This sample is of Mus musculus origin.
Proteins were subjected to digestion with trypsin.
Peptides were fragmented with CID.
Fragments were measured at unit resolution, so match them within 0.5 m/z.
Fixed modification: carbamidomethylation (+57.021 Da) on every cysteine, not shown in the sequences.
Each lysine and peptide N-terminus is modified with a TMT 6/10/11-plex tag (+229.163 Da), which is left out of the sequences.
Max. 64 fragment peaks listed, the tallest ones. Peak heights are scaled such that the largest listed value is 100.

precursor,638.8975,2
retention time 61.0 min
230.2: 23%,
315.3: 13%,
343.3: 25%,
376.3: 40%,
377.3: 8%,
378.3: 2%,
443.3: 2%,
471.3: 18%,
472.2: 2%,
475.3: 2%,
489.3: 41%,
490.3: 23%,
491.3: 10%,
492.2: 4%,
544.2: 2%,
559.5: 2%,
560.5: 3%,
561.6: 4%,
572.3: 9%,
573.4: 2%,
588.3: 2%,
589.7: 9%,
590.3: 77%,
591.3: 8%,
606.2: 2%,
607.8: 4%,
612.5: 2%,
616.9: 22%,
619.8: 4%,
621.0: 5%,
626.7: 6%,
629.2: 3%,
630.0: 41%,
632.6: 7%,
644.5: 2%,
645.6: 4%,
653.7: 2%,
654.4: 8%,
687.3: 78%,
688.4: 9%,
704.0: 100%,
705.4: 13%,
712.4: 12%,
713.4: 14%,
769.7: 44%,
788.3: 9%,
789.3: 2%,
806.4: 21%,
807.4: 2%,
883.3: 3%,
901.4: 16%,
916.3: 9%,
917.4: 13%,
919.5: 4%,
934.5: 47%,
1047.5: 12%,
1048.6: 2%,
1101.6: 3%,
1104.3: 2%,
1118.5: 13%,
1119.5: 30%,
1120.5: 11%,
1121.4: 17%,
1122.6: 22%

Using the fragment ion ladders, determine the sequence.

The precursor has m/z 638.8975 and charge 2+, which gives a neutral mass of 1275.780 Da.

y series, read from the C-terminus, starting from water plus a proton (19.018):
y1 376.3: +357.3 = K(+229.16)
y2 489.3: +113.0 = L/I
y3 590.3: +101.0 = T
y4 705.4: +115.1 = D
y5 806.4: +101.0 = T
y6 934.5: +128.1 = Q
Beyond the last y ion, up to the whole peptide (MH+): 342.3 = L/I with the terminal +229.16

Here is the b series, read from the N-terminus and starting from a proton (1.007):
b1 343.3: +342.3 = L/I with the terminal +229.16
b2 471.3: +128.0 = Q
b4 687.3: +216.0 = a gap that may be D + T, or E + S (this step gives no order)
b5 788.3: +101.0 = T
b6 901.4: +113.1 = L/I
Last b ion to MH+ minus water: 357.4 = K(+229.16)

Peptide: IQTDTLK | calculated mass: 1275.780 Da. Note that the steps do not separate L from I.

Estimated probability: 0.99
Assigned peaks: {"315.3": "a1", "343.3": "b1", "376.3": "y1", "377.3": "y1 13C", "443.3": "a2", "471.3": "b2", "489.3": "y2", "572.3": "b3 or y3-H2O", "590.3": "y3", "591.3": "y3 13C", "630.0": "precursor-H2O²⁺", "687.3": "b4", "705.4": "y4", "788.3": "b5", "806.4": "y5", "807.4": "y5 13C", "883.3": "b6-H2O", "901.4": "b6", "917.4": "y6-NH3", "934.5": "y6"}